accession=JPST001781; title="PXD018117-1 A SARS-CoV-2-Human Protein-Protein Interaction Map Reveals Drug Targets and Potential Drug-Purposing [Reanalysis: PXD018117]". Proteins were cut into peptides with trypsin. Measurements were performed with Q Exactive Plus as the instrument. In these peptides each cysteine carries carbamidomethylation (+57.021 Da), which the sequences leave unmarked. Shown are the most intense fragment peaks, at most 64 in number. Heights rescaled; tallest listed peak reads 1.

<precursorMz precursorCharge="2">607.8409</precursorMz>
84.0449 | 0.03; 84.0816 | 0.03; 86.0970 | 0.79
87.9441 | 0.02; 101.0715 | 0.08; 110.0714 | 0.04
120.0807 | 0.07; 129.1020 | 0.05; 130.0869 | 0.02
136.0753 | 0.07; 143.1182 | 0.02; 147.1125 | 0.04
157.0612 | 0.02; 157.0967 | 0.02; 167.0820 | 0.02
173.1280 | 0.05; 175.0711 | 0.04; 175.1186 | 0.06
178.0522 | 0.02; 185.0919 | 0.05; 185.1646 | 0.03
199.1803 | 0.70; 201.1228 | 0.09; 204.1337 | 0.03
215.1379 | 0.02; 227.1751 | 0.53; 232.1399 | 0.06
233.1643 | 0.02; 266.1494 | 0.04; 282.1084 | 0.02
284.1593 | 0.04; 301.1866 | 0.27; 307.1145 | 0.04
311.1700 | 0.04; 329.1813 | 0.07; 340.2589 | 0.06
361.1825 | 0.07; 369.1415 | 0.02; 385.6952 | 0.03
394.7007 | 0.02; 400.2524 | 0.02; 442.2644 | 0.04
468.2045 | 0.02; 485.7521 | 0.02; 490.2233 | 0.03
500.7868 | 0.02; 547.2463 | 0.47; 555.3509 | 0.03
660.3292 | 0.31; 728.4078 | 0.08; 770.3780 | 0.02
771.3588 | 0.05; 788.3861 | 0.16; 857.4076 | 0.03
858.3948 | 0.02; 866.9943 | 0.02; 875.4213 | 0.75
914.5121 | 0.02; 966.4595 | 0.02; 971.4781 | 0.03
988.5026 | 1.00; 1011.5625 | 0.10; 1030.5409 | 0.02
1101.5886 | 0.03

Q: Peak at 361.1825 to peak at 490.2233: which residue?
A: With a residue mass of 129.0426, glutamate (E) matches the gap of 129.0408.

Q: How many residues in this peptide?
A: It contains 11 residues.

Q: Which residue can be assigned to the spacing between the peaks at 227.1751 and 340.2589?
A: The gap equals 113.0838 and corresponds to leucine or isoleucine (L/I), which has a residue mass of 113.0841.

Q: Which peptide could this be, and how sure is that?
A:
  LILSQLGEEGR (prob. 0.99)

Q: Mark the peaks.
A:
m/z 175.12: y1
m/z 232.14: y2
m/z 361.18: y3
m/z 490.22: y4
m/z 547.25: y5
m/z 660.33: y6
m/z 788.39: y7
m/z 394.70: y7++
m/z 875.42: y8
m/z 988.50: y9
m/z 1101.59: y10
m/z 227.18: b2
m/z 340.26: b3
m/z 555.35: b5
m/z 770.38: y7-H2O
m/z 771.36: y7-NH3
m/z 385.70: y7-H2O++
m/z 857.41: y8-H2O
m/z 858.39: y8-NH3
m/z 971.48: y9-NH3
m/z 485.75: y9-H2O++
m/z 199.18: a2
m/z 173.13: internal LS-CO
m/z 201.12: internal LS
m/z 311.17: internal LSQ-H2O
m/z 329.18: internal LSQ
m/z 442.26: internal ILSQ
m/z 84.04: imm(E-H2O)
m/z 86.10: imm(L/I)
m/z 101.07: imm(Q)

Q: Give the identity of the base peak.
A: The signal at m/z 988.5026 is annotated y9: the last 9 residues (LSQLGEEGR), charge 1+.